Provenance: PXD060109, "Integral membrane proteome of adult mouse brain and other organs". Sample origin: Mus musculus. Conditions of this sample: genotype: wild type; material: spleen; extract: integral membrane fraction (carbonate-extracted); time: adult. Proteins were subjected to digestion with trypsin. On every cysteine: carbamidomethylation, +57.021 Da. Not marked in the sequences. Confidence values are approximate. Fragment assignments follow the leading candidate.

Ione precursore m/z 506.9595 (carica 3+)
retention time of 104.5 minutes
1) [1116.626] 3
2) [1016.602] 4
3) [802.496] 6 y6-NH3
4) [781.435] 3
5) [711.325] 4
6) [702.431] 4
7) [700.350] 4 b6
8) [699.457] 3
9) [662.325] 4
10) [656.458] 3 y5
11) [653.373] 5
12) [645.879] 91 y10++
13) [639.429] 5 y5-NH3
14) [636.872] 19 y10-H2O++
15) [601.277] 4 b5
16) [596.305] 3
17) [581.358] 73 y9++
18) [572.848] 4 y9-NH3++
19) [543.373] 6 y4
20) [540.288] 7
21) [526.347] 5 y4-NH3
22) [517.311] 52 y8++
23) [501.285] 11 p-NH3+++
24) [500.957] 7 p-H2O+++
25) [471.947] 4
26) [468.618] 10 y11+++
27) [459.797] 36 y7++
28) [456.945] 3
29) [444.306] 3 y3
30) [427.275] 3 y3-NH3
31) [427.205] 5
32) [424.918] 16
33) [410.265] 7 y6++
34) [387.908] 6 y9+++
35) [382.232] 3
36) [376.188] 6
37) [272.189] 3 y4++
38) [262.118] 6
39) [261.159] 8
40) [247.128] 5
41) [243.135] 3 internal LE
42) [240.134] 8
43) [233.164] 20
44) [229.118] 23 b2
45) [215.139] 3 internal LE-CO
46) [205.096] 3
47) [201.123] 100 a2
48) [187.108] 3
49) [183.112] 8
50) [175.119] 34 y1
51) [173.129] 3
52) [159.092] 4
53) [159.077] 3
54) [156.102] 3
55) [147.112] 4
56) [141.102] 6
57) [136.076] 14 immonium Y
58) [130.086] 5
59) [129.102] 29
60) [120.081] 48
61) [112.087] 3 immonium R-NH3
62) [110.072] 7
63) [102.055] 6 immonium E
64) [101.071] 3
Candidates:
#1 DLEKDVYLVIRR (prob. 99%)
Modified residues: none | Theoretical neutral mass: 1517.8566 Da | Intensity explained: 68% | Measured neutral mass: 1517.857 Da | Residues whose order the peaks leave open: I10-R11